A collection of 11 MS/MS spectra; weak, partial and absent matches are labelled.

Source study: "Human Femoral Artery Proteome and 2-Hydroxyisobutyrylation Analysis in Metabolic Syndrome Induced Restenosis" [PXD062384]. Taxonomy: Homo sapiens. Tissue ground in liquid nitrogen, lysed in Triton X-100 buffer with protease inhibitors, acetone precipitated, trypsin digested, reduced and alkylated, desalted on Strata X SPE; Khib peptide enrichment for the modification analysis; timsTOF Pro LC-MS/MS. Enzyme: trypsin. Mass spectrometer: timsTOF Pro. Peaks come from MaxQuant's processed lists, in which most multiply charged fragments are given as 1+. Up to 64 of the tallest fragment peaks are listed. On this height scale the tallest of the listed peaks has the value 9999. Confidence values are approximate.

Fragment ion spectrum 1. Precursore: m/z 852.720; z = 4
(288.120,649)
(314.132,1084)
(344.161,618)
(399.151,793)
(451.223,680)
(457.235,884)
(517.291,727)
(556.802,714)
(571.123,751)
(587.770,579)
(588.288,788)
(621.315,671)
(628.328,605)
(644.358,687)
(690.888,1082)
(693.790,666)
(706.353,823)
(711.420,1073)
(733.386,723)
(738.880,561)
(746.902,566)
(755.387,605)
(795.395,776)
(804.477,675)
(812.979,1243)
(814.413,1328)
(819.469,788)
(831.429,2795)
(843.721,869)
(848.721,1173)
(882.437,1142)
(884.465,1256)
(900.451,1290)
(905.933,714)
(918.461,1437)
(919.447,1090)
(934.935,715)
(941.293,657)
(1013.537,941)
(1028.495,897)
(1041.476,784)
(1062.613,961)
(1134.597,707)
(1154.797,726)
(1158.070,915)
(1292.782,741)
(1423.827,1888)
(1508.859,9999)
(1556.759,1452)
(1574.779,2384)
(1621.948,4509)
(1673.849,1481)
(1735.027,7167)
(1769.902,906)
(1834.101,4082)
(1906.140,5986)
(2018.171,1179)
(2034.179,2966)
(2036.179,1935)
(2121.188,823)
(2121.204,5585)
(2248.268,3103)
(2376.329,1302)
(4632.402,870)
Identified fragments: 1292.78 y11+, 711.42 y12++, 1508.86 y13+, 1621.95 y14+, 1735.03 y15+, 1834.10 y16+, 2034.18 y18+, 2121.20 y19+, 831.43 b7+, 918.46 b8+, 1574.78 b14+, 1673.85 b15+, 900.45 b8-H2O+, 451.22 b8-NH3++, 1013.54 b9-H2O+, 1556.76 b14-H2O+, 1769.90 b16-NH3+, 288.12 internal SEA, 344.16 internal QQS
ID: EFKPTDISLQQSEAVILSETISPLRPQRPK
Probability correct: 90%
Share of listed intensity explained: 51% | Backbone bonds with an ion: 10 of 29 | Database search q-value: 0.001 | Species: Homo sapiens

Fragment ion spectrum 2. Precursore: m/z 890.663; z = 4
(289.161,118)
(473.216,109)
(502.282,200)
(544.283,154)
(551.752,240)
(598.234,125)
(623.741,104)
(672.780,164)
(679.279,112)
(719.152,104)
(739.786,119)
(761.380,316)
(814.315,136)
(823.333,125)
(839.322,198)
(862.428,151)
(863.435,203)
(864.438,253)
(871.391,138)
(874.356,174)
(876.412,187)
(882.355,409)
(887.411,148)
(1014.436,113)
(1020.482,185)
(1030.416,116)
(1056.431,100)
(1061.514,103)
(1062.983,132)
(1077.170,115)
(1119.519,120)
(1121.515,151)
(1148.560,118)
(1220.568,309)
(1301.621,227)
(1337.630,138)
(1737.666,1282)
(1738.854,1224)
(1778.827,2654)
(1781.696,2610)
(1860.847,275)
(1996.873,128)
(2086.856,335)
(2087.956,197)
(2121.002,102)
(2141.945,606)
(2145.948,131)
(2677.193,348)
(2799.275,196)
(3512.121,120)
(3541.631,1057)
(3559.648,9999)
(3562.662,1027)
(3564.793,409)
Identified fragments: 289.16 y2+, 761.38 y6+, 862.43 y7+, 1061.51 y9+, 1148.56 y10+, 1860.85 y15+, 2141.95 y18+, 876.41 y31++++, 1119.52 b11+, 2799.28 b26+, 871.39 y14-H2O++, 551.75 b11-NH3++, 1301.62 b13-H2O+, 3559.65 parent+
ID: GTGENYRGNVAVTVSGHTC[Carbamidomethyl]QHWSAQTPHTHNR
Probability correct: 90%
Share of listed intensity explained: 45% | Backbone bonds with an ion: 9 of 31 | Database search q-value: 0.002 | Species: Homo sapiens

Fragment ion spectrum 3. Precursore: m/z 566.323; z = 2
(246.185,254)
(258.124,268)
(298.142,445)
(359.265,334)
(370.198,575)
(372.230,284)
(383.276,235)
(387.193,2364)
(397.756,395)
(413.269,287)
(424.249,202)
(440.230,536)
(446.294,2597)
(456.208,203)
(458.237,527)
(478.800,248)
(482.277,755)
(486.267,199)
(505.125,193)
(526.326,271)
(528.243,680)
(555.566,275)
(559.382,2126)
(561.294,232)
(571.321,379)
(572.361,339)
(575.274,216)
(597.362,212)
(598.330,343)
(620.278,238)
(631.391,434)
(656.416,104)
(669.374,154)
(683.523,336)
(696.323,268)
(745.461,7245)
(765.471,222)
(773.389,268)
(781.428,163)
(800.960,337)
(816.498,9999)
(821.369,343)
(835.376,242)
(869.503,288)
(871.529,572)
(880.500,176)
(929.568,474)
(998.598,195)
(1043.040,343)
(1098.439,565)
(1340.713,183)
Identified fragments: 246.19 y2+, 359.27 y3+, 446.29 y4+, 559.38 y5+, 745.46 y6+, 816.50 y7+, 929.57 y8+, 387.19 b4+, 773.39 b7+, 998.60 y9-H2O+, 298.14 b3-H2O+, 258.12 internal AW, 458.24 internal SLAW
ID: DSLAWLSLVK
Probability correct: 99%
Share of listed intensity explained: 69% | Backbone bonds with an ion: 7 of 9 | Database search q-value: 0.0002 | Species: Homo sapiens

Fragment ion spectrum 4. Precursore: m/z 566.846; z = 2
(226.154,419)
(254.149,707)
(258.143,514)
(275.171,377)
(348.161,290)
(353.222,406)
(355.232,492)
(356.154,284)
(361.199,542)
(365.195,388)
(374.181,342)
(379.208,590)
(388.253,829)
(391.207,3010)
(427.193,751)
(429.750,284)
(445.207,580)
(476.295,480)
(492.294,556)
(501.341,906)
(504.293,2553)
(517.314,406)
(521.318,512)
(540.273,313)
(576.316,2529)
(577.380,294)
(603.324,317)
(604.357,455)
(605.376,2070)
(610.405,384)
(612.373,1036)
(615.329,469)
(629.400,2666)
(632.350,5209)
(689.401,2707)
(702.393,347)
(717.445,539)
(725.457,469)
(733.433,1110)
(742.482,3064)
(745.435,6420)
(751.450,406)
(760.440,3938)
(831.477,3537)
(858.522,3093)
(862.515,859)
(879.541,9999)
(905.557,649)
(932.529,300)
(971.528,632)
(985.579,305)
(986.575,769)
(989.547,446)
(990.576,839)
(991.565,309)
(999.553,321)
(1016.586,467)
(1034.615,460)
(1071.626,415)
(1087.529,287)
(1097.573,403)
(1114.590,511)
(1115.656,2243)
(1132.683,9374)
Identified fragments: 275.17 y2+, 388.25 y3+, 501.34 y4+, 629.40 y5+, 742.48 y6+, 391.21 b3+, 504.29 b4+, 632.35 b5+, 745.44 b6+, 858.52 b7+, 986.58 b8+, 258.14 y2-NH3+, 612.37 y5-NH3+, 725.46 y6-NH3+, 374.18 b3-NH3+, 615.33 b5-NH3+, 476.30 a4+, 604.36 a5+, 717.45 a6+, 1132.68 parent+, 355.23 internal LQL
ID: RFSLQLIQK
Probability correct: 65%
Alternative assignments: RFLSQLIQK (confidence 10%)

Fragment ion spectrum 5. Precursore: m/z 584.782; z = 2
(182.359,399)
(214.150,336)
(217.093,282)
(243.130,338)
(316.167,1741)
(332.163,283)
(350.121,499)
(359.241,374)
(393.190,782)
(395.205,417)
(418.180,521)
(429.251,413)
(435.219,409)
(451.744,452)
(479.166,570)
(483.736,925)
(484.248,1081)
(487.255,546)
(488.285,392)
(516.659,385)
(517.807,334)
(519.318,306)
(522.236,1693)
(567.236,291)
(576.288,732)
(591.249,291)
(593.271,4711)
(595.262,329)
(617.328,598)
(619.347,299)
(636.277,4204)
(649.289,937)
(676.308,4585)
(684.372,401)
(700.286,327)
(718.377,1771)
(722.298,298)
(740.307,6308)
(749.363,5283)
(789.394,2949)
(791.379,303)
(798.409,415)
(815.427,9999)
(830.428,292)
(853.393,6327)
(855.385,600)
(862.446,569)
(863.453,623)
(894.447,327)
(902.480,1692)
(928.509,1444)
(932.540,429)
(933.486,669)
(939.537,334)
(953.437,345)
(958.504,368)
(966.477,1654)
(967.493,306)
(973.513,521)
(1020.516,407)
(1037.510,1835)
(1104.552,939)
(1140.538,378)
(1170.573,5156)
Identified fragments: 393.19 y3+, 522.24 y4+, 593.27 y5+, 740.31 y6+, 853.39 y7+, 966.48 y8+, 483.74 y8++, 1037.51 y9+, 316.17 b3+, 429.25 b4+, 576.29 b5+, 676.31 y6-CH4SO+, 722.30 y6-H2O+, 789.39 y7-CH4SO+, 902.48 y8-CH4SO+, 451.74 y8-CH4SO++, 973.51 y9-CH4SO+, 332.16 internal LM[Oxidation]A
ID: MALLM[Oxidation]AEMSR
Probability correct: 99%
Share of listed intensity explained: 45% | Backbone bonds with an ion: 7 of 9 | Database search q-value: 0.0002 | Species: Homo sapiens

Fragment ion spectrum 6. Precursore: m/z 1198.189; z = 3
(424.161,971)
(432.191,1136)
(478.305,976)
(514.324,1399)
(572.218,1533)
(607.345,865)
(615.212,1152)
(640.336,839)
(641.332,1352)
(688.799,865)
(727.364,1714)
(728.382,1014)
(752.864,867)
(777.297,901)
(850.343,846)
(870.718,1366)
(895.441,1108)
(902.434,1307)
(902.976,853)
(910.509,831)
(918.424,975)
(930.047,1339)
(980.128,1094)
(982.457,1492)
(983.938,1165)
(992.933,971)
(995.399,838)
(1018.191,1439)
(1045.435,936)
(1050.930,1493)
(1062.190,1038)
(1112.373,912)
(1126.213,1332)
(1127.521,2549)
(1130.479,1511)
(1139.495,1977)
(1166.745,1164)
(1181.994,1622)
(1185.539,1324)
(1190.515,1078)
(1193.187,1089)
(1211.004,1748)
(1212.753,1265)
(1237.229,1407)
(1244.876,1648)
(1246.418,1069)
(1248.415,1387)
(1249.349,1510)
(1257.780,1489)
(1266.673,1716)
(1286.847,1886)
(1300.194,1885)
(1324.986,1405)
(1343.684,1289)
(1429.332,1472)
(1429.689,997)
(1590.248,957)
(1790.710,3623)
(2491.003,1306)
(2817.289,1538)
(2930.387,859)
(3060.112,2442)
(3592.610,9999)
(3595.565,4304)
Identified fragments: 640.34 y5+, 727.36 y6+, 1343.68 y12+, 2817.29 y24+, 2930.39 y25+, 1790.71 b14+, 1045.44 b17++, 2491.00 b21+
ID: DNC[Carbamidomethyl]C[Carbamidomethyl]ILDERFGSYC[Carbamidomethyl]PTTC[Carbamidomethyl]GIADFLSTYQTK
Probability correct: 90%
Share of listed intensity explained: 13% | Backbone bonds with an ion: 8 of 29 | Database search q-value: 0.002 | Species: Homo sapiens

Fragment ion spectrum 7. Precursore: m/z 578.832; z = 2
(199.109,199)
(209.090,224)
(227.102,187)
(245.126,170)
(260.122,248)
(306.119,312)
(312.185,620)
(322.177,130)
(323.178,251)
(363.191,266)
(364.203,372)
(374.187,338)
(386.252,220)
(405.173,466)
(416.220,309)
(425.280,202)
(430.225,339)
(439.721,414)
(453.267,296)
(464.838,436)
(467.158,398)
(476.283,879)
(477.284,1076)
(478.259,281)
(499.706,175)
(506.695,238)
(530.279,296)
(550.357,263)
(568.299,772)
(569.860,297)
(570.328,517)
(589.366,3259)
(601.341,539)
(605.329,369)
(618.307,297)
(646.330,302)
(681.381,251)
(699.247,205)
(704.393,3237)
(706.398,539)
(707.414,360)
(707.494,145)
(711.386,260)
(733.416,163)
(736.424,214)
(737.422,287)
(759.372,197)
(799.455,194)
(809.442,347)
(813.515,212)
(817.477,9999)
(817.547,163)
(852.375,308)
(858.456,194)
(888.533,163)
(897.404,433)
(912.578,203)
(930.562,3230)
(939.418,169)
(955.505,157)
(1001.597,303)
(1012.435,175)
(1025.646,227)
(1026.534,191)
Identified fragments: 605.33 y5+, 704.39 y6+, 817.48 y7+, 930.56 y8+, 227.10 b2+, 453.27 b4+, 799.46 y7-H2O+, 209.09 b2-H2O+, 322.18 b3-H2O+, 199.11 a2+
ID: EPLLVSEKNK
Probability correct: 60%
Alternative assignments: ELPLVSEKNK (confidence 15%)

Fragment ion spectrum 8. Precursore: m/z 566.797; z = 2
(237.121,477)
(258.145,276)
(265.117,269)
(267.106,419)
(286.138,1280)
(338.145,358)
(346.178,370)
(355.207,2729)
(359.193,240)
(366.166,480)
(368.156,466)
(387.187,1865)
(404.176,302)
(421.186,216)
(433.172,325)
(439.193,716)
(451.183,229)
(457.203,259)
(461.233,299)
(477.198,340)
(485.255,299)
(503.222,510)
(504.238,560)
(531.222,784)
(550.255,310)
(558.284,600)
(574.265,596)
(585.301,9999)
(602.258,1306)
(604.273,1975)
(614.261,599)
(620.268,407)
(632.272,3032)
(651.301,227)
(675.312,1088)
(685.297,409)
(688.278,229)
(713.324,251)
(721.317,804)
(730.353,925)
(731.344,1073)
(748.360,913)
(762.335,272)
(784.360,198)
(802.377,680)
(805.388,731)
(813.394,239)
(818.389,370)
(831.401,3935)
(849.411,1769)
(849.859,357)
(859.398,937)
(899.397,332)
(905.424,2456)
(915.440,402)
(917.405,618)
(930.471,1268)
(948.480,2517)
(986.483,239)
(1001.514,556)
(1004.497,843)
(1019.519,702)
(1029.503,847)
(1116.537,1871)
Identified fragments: 461.23 y4+, 818.39 y7+, 905.42 y8+, 1004.50 y9+, 915.44 b8+, 986.48 b9+, 558.28 parent-NH3++
ID: KVSDLENEAK
Probability correct: 90%
Share of listed intensity explained: 9% | Backbone bonds with an ion: 6 of 9 | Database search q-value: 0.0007 | Species: Homo sapiens

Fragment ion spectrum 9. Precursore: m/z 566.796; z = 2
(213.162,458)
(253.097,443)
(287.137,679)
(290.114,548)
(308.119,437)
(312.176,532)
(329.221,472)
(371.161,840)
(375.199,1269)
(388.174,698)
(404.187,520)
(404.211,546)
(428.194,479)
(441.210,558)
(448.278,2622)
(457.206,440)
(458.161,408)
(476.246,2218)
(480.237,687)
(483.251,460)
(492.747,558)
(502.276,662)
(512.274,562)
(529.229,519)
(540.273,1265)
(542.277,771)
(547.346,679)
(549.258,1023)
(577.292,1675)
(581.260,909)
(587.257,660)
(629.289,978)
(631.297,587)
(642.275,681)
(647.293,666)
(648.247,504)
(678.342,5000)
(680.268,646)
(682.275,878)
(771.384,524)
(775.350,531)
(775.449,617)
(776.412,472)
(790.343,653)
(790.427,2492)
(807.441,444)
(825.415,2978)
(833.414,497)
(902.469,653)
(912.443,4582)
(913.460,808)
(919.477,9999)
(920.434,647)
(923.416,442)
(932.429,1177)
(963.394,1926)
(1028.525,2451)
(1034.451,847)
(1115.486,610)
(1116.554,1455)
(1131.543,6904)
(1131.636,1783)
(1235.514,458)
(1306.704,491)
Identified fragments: 448.28 y4+, 547.35 y5+, 790.43 y7+, 919.48 y8+, 457.21 b4+
ID: NVENEVSTLK
Probability correct: 99%
Share of listed intensity explained: 21% | Backbone bonds with an ion: 5 of 9 | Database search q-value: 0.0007 | Species: Homo sapiens

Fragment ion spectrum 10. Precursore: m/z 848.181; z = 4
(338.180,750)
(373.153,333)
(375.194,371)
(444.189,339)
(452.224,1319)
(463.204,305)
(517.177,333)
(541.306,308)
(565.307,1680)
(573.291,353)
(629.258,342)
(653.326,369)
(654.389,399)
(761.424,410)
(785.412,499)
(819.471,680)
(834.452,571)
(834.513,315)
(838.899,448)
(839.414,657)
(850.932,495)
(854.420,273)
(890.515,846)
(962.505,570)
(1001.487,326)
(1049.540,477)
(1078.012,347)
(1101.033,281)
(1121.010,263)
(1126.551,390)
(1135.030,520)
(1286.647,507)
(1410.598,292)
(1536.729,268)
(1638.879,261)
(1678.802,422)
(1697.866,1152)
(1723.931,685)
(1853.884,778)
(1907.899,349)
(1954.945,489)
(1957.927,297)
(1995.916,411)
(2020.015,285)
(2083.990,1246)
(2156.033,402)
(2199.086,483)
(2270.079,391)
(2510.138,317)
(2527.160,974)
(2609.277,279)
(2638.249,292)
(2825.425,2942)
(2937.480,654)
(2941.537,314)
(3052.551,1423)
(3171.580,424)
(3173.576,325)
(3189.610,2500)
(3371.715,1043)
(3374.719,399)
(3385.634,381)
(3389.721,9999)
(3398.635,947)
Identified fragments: 541.31 y5+, 654.39 y6+, 890.52 y8+, 819.47 y15++, 2199.09 y20+, 2825.43 y26+, 3052.55 y28+, 3189.61 y29+, 338.18 b3+, 452.22 b4+, 565.31 b5+, 761.42 b7+, 1536.73 b14+, 3171.58 y29-H2O+, 1001.49 b19-H2O++, 3389.72 parent+
ID: TVHNIPVTSNKDDDESPGLYGFLHVIVHSAK
Probability correct: 90%
Share of listed intensity explained: 52% | Backbone bonds with an ion: 11 of 30 | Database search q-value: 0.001 | Species: Homo sapiens

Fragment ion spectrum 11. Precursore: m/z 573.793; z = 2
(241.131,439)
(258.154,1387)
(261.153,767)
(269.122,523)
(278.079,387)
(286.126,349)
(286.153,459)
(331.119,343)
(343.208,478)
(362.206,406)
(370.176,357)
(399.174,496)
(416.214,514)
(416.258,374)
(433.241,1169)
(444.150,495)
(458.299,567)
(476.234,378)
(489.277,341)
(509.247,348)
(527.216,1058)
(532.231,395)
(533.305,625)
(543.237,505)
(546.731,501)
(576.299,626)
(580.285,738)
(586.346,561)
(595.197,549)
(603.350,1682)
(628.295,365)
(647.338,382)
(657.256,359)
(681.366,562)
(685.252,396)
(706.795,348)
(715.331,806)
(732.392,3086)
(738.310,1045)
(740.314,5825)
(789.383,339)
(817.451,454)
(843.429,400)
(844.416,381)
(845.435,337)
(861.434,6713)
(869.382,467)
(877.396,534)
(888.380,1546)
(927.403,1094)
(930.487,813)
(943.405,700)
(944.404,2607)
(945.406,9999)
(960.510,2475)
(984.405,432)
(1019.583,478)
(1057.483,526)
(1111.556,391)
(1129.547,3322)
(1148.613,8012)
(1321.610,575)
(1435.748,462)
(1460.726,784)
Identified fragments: 433.24 y4+, 603.35 y6+, 732.39 y7+, 861.43 y8+, 960.51 y9+, 286.15 b2+, 416.21 y4-NH3+, 843.43 y8-H2O+, 844.42 y8-NH3+
ID: WVEEAVQASK
Probability correct: 99%
Share of listed intensity explained: 23% | Backbone bonds with an ion: 5 of 9 | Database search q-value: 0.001 | Species: Homo sapiens